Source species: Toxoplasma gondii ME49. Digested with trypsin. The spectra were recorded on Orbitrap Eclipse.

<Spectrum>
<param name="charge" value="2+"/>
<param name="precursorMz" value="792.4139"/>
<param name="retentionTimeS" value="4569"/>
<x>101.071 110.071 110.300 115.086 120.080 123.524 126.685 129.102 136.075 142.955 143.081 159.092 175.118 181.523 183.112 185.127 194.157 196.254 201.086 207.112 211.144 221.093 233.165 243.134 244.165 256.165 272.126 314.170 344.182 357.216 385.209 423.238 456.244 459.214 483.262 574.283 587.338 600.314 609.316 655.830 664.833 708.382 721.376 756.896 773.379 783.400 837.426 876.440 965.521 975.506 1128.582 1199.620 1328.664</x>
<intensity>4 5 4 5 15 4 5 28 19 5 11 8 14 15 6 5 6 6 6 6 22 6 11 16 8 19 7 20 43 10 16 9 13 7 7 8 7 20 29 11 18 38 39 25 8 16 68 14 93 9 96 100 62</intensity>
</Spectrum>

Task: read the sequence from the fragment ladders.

Precursor neutral mass is 1582.813 Da (m/z 792.4139, charge state 2+).

y ions read from the C-terminal end; the starting point is water plus a proton (19.018):
y1 175.118: +156.100 = R
y3 423.238: +248.120 = a mass that would fit F + T
y4 609.316: +186.078 = W
y5 708.382: +99.066 = V
y6 837.426: +129.044 = E
y7 965.521: +128.095 = K
y8 1128.582: +163.061 = Y
y9 1199.620: +71.038 = A
y10 1328.664: +129.044 = E
From the last y ion up to MH+: 255.16 = a mass that would fit R + V

Take a proton (1.007) as the start and read the b series from the N-terminus:
b2 143.081: +142.074 = a mass that would fit A + A
b3 256.165: +113.084 = L/I
b4 385.209: +129.044 = E
b5 456.244: +71.035 = A
b ion 876.440: +420.196 = unidentified residues
b ion 975.506: +99.066 = V

Combined: [142.074 Da]LEAYKEVW[248.120 Da]R. These steps give only the mass of each gap. Any L could be I.

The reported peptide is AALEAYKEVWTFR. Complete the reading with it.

142.074 Da is AA, whose residues add up to 142.074.
248.120 Da is TF, whose residues add up to 248.116.
Total: 1582.814 Da calculated, 1582.813 Da from the precursor.

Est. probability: 99%
Peak annotations: 175.118: y1, 423.238: y3, 609.316: y4, 708.382: y5, 837.426: y6, 965.521: y7, 483.262: y7^2, 1128.582: y8, 1199.620: y9, 600.314: y9^2, 1328.664: y10, 664.833: y10^2, 721.376: y11^2, 756.896: y12^2, 143.081: b2, 256.165: b3, 385.209: b4, 456.244: b5, 876.440: b8, 975.506: b9, 655.830: y10-H2O^2, 115.086: a2, 783.400: p-H2O^2, 185.127: AL internal, 201.086: EA internal, 243.134: LE internal, 314.170: ALE internal, 120.080: Imm-F, 136.075: Imm-Y, 159.092: Imm-W